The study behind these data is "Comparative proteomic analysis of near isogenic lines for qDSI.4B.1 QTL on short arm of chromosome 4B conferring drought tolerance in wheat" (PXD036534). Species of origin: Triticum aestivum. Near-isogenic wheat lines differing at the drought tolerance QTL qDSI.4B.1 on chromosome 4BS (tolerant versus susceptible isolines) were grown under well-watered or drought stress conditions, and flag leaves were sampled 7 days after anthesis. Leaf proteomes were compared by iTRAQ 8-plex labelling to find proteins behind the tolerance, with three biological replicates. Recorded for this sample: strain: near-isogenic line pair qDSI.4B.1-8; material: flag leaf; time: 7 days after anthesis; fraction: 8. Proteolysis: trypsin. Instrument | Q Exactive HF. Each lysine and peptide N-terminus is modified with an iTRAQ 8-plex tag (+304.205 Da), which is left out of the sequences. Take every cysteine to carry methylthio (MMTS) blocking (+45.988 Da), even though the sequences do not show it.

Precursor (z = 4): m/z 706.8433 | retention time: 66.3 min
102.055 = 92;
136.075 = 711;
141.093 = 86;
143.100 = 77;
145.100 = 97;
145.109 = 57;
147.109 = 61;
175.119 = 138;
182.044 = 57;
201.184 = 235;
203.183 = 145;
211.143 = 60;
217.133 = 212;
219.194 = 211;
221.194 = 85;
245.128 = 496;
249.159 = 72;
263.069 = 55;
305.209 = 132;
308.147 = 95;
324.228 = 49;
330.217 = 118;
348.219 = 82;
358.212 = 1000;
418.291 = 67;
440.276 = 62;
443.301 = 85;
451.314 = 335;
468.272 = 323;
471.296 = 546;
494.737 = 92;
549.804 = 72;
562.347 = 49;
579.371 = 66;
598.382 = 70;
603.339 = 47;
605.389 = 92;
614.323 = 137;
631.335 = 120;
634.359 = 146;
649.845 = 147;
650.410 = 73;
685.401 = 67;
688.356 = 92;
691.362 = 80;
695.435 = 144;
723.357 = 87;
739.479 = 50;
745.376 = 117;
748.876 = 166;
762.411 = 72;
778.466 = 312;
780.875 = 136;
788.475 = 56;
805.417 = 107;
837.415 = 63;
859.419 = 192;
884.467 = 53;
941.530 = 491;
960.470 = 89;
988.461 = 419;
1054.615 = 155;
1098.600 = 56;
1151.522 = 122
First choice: YYGGNEYIDM[Oxidation]AETLCQKR
Match confidence: near certain
Modified residues: oxidation on M10
Theoretical neutral mass: 2823.3491 Da
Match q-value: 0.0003
Peak identities: 175.119 is y1, 884.467 is y4, 1098.600 is y6, 549.804 is y6++, 614.323 is y7++, 649.845 is y8++, 723.357 is y9++, 780.875 is y10++, 837.415 is y11++, 468.272 is b1, 631.335 is b2, 688.356 is b3, 745.376 is b4, 859.419 is b5, 988.461 is b6, 1151.522 is b7, 691.362 is y9-CH4SO++, 748.876 is y10-CH4SO++, 805.417 is y11-CH4SO++, 440.276 is a1, 603.339 is a2, 960.470 is a6, 102.055 is immonium E, 136.075 is immonium Y, 305.209 is intact tag